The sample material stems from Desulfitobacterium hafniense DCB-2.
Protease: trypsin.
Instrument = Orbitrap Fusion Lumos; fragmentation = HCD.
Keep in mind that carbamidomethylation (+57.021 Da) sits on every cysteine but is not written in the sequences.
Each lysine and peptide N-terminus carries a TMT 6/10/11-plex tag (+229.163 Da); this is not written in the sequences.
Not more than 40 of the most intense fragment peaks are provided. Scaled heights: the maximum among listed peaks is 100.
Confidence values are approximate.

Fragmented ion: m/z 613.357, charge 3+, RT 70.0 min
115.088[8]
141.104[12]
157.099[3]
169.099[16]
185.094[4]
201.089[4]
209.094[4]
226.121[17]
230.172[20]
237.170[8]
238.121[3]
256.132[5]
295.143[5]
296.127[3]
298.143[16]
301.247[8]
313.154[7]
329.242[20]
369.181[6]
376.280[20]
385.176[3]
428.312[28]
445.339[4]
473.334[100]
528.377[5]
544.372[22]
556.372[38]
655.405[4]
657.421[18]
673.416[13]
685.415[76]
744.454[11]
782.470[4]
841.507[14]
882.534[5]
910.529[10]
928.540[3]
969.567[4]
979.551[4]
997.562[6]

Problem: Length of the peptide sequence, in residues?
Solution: It contains 13 residues.

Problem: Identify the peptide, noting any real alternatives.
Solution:
1. VVQEPQSPAEAPK, probability 0.99

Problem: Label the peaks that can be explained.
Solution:
141.104  int PA-CO
157.099  int SP-CO
169.099  int PA
185.094  int SP
201.089  int AE
226.121  int PQ
230.172  tag ion
237.170  y2++
238.121  int SPA-H2O
256.132  int SPA
295.143  int PQS-H2O
298.143  int PAE
301.247  a1
313.154  int PQS
329.242  b1
369.181  int PAEA
376.280  y1
385.176  int SPAE
428.312  b2
473.334  y2
528.377  a3
544.372  y3
556.372  b3
655.405  y4-H2O
657.421  a4
673.416  y4
685.415  b4
744.454  y5
782.470  b5
841.507  y6
882.534  a6
910.529  b6
928.540  y7
969.567  a7
979.551  b7-H2O
997.562  b7